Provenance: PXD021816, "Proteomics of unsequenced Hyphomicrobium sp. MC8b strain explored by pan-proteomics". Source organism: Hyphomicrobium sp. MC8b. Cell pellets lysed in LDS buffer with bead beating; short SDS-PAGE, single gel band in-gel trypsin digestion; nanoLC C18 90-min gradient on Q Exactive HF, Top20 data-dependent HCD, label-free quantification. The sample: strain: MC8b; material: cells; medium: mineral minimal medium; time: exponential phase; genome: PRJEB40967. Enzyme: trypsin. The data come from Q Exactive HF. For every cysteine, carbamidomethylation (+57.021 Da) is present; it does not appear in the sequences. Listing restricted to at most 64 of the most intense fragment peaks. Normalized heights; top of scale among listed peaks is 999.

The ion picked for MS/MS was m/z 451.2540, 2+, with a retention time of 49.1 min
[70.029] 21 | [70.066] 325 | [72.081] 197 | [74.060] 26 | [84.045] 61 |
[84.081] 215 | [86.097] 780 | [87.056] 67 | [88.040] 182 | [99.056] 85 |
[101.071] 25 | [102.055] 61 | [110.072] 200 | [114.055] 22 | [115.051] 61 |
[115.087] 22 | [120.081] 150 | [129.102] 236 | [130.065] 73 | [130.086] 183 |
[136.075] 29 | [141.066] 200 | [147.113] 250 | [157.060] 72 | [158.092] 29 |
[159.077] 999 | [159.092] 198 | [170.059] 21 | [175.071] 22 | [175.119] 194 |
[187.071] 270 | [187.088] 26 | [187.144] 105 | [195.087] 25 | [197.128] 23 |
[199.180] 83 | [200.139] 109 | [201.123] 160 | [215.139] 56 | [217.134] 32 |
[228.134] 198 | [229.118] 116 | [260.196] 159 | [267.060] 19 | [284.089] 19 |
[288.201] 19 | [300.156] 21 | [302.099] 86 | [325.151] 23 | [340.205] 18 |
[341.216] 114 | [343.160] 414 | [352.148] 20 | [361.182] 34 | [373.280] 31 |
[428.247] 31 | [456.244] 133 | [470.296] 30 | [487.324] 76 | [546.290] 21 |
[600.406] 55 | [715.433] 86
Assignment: DADINLIK
Match confidence: 0.99
Competing matches: nothing close
Modifications: none
Molecular formula: C39H68N10O14
Intensity explained: 65%
Residues whose order the peaks leave open: D1-A2
Peaks accounted for: 159.077 [a2] | 86.097 [immonium L/I] | 343.160 [internal DIN] | 187.071 [b2] | 147.113 [y1] | 129.102 [y1-H2O] | 84.081 [immonium K-NH3] | 228.134 [internal IN] | 130.086 [y1-NH3] | 88.040 [a1] | 201.123 [internal DI-CO] | 260.196 [y2] | 456.244 [internal DINL] | 229.118 [internal DI] | 341.216 [internal INL] | 200.139 [internal IN-CO] | 715.433 [y6] | 302.099 [b3] | 487.324 [y4] | 87.056 [immonium N] | 600.406 [y5] | 373.280 [y3] | 470.296 [y4-NH3] | 300.156 [internal ADI] | 284.089 [b3-H2O]